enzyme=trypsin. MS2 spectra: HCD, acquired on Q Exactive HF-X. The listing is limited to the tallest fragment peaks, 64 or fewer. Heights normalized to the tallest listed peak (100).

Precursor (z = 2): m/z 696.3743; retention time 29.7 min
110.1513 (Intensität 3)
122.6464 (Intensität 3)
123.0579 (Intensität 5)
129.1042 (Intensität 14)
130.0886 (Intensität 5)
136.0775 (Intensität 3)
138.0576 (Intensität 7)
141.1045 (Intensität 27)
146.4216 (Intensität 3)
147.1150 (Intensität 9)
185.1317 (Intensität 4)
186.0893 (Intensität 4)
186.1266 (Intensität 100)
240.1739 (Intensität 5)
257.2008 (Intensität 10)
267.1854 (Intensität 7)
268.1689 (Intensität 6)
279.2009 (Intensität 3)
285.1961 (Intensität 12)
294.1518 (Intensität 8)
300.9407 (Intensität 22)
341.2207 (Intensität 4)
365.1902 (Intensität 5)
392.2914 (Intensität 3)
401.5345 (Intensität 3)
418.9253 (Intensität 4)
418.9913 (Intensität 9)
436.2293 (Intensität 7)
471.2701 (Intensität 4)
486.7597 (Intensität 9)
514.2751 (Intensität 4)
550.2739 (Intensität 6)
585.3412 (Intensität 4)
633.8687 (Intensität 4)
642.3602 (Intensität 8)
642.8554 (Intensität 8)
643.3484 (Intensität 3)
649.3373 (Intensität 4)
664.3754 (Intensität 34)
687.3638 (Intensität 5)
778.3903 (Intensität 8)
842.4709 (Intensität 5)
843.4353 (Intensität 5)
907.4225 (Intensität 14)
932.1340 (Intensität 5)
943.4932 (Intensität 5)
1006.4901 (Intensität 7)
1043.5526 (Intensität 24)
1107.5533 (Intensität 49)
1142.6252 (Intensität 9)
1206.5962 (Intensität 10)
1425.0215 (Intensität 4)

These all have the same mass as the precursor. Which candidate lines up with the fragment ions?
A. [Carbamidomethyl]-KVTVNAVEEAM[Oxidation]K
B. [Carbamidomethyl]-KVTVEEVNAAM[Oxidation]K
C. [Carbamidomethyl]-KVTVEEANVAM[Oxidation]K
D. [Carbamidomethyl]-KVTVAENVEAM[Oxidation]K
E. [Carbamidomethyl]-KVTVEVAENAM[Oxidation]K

Pick B, [Carbamidomethyl]-KVTVEEVNAAM[Oxidation]K. b and y ion matches: 10 for A, 14 for B, 12 for C, 10 for D and 11 for E.

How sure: 90%
Annotated peaks: y1-H2O = 129.10; y1-NH3 = 130.09; y1 = 147.12; NA internal = 186.09; b1 = 186.13; a2 = 257.20; b2-H2O = 267.19; b2-NH3 = 268.17; b2 = 285.20; y2 = 294.15; y3 = 365.19; y4 = 436.23; b9++ = 514.28; y5 = 550.27; y6-CH4SO = 585.34; y6 = 649.34; parent-CH4SO++ = 664.38; parent-H2O++ = 687.36; y7 = 778.39; b7 = 842.47; y8-CH4SO = 843.44; y8 = 907.42; y9 = 1006.49; y10-CH4SO = 1043.55; y10 = 1107.55; y11-CH4SO = 1142.63